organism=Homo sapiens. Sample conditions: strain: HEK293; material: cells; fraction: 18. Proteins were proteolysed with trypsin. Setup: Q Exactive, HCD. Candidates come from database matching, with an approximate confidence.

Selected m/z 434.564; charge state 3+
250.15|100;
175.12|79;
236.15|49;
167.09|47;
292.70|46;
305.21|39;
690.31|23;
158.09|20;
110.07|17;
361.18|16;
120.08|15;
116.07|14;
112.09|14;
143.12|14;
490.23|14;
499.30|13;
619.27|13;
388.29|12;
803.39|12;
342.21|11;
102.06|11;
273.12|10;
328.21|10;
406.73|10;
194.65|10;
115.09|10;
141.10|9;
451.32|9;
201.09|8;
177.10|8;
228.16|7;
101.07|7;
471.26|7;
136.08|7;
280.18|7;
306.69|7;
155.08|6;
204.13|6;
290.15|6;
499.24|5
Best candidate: [TMTpro]-H[Carbamidomethyl]IAEEADR, probability 90%
Calculated mass: 1300.6696 Da
Share of listed intensity explained: 59%
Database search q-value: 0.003
Order taken from the database: none
Fragment matches: 250.15 is b(1)^2, 175.12 is y(1), 305.21 is tag ion, 690.31 is y(6), 158.09 is y(1)-17, 110.07 is imm. H, 361.18 is y(3), 112.09 is imm. R-17, 490.23 is y(4), 499.30 is b(1), 619.27 is y(5), 803.39 is y(7), 342.21 is b(3)^2, 102.06 is imm. E, 273.12 is y(2)-17, 406.73 is b(4)^2, 201.09 is internal AE, 471.26 is b(5)^2, 306.69 is b(2)^2, 290.15 is y(2)